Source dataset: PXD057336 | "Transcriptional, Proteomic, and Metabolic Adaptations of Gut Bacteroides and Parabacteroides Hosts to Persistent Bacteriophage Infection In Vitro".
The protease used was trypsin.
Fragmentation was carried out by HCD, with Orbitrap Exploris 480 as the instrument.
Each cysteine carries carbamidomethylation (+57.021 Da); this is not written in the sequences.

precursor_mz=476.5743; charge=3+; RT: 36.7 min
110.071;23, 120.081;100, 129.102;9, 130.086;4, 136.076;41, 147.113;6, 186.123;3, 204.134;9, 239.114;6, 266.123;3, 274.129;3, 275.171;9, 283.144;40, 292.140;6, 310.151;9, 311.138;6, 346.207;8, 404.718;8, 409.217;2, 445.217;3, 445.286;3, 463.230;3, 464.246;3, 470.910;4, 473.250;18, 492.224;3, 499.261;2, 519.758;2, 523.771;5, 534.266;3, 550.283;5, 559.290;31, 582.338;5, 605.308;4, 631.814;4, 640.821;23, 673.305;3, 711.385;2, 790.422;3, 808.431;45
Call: FYATHPEHVAAGK
Conf.: near certain, 99%
Mods: none | Precursor mass error: +1.2 ppm | Bonds covered: 12 of 12 | Neutral mass: 1426.701 Da
Annotation:
147.113  y1
204.134  y2
275.171  y3
346.207  y4
582.338  y6
711.385  y7
808.431  y8
404.718  y8++
473.250  y9++
523.771  y10++
559.290  y11++
640.821  y12++
311.138  b2
492.224  b8++
129.102  y1-H2O
130.086  y1-NH3
186.123  y2-H2O
790.422  y8-H2O
464.246  y9-H2O++
550.283  y11-H2O++
631.814  y12-H2O++
283.144  a2
239.114  int. TH
292.140  int. ATH-H2O
310.151  int. ATH
463.230  int. PEHV
534.266  int. PEHVA
605.308  int. PEHVAA
110.071  H immonium
120.081  F immonium
136.076  Y immonium